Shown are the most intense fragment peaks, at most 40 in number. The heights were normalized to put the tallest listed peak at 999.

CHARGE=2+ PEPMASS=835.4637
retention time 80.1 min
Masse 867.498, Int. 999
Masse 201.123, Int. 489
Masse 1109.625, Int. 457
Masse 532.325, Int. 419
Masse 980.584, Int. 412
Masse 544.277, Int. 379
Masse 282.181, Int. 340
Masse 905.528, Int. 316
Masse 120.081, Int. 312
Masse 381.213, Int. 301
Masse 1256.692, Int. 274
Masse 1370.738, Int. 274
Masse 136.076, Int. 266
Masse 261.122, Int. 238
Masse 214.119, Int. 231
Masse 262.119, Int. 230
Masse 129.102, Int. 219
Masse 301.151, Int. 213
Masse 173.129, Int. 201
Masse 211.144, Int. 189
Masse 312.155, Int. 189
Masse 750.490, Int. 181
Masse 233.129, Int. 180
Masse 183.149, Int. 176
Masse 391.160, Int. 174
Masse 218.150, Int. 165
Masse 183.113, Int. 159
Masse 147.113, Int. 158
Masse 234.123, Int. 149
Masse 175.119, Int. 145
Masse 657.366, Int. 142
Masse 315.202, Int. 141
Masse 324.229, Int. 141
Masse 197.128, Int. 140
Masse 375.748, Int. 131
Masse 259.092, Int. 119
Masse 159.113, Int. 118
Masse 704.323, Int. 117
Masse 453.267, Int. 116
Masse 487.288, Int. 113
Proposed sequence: ISVNFELPLLYYAK, confident, 99%
Formula: C82H124N16O21 | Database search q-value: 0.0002 | Observed mass: 1668.913 Da | Order not fixed by the main ion series: I1-S2, P8-L9
Identified fragments:
immonium F 120.081
y1-H2O 129.102
immonium Y 136.076
y1 147.113
a2 173.129
b2-H2O 183.113
int(LP-CO) 183.149
b2 201.123
int(LP) 211.144
int(VN) 214.119
y2 218.150
int(NF-CO) 234.123
int(NF) 262.119
b3-H2O 282.181
int(SVN) 301.151
int(LPL) 324.229
y3 381.213
int(NFE) 391.160
int(PLLY) 487.288
y4 544.277
y5 657.366
y7 867.498
y8 980.584
y9 1109.625
y10 1256.692
y11 1370.738

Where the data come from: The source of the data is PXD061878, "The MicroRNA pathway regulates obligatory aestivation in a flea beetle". Species: Psylliodes chrysocephalus. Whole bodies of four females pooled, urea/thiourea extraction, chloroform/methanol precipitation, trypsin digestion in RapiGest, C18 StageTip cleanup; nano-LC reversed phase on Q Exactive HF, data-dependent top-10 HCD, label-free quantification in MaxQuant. Sample conditions: material: whole body, adult females (pool of 4). Digestion enzyme: trypsin. How were the ions fragmented? By HCD.